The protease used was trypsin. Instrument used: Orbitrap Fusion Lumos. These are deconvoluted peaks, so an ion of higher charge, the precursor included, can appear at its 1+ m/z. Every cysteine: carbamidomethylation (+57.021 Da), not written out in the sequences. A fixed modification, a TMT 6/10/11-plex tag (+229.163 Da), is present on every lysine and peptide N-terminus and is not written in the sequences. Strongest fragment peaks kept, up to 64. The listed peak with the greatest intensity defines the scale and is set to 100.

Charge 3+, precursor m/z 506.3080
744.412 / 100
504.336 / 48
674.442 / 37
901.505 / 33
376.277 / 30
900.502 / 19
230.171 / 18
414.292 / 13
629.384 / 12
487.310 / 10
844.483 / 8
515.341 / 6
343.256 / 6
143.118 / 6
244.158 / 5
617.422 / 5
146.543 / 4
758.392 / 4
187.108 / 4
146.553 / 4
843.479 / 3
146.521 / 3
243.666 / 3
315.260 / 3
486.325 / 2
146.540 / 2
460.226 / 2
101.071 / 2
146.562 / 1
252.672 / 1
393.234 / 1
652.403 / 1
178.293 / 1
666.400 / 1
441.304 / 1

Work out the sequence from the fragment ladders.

The neutral mass of the precursor (m/z 506.3080, 3+) is 1515.902 Da.

We read the y series from the C-terminus, starting from water plus a proton (19.018):
y1 376.277: +357.259 = K(+229.16)
y2 504.336: +128.059 = Q
y3 617.422: +113.086 = L/I
y4 674.442: +57.020 = G
Intact peptide (MH+) less the final y ion: 842.47 = a gap of unknown composition

The b-ion series, read from the N-terminus, with a start of 1.007 (one proton):
b1 343.256: +342.249 = L/I with the terminal +229.16
b2 414.292: +71.036 = A
b3 515.341: +101.049 = T
b4 629.384: +114.043 = N
b5 744.412: +115.028 = D
b6 843.479: +99.067 = V
b7 900.502: +57.023 = G
From the final b ion to the full peptide (MH+, water subtracted): 598.40 = a gap of unknown composition

Sequence matched: IATNDVGIQK (theoretical mass 1515.903 Da). The mass differences alone cannot distinguish L from I.

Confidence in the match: 99%
Fragment annotation:
376.277  y1
504.336  y2
252.672  y2++
617.422  y3
674.442  y4
343.256  b1
414.292  b2
515.341  b3
629.384  b4
744.412  b5
843.479  b6
900.502  b7
486.325  y2-H2O
487.310  y2-NH3
244.158  y2-NH3++
315.260  a1
101.071  immonium Q
230.171  cleaved tag